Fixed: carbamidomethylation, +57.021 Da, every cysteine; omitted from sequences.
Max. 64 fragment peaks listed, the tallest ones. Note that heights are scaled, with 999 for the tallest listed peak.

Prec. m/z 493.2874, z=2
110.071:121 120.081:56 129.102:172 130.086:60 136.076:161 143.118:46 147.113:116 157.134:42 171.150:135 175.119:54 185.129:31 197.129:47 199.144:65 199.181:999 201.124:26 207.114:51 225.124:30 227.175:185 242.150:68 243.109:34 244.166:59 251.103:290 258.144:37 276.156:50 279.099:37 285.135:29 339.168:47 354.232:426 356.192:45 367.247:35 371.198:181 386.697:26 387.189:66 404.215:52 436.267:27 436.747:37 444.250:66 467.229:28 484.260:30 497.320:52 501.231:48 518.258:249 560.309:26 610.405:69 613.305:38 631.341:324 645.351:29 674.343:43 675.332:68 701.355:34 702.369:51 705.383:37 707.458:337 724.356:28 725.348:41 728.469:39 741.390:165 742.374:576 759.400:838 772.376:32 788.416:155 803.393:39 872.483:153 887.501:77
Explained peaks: 147.113 (y1) | 276.156 (y2) | 404.215 (y3) | 518.258 (y4) | 631.341 (y5) | 759.400 (y6) | 872.483 (y7) | 436.747 (y7++) | 227.175 (b2) | 129.102 (y1-H2O) | 130.086 (y1-NH3) | 258.144 (y2-H2O) | 387.189 (y3-NH3) | 501.231 (y4-NH3) | 741.390 (y6-H2O) | 742.374 (y6-NH3) | 371.198 (y6-H2O++) | 199.181 (a2) | 242.150 (internal IQ) | 243.109 (internal NQ) | 356.192 (internal QLN)
Possible peptides:
  LIQLNQEK, firm, 99%
Modified residues: none; Molecular formula: C43H76N12O14; Theoretical neutral mass: 984.5604 Da; Matched intensity: 58%; Cleavages seen: 7 of 7; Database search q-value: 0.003; Organism: Mus musculus; Precursor neutral mass: 984.560 Da; Residues the ladder does not order: none

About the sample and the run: Derived from Mus musculus. Cleavage enzyme: trypsin. Measured on Orbitrap Exploris 480 (HCD).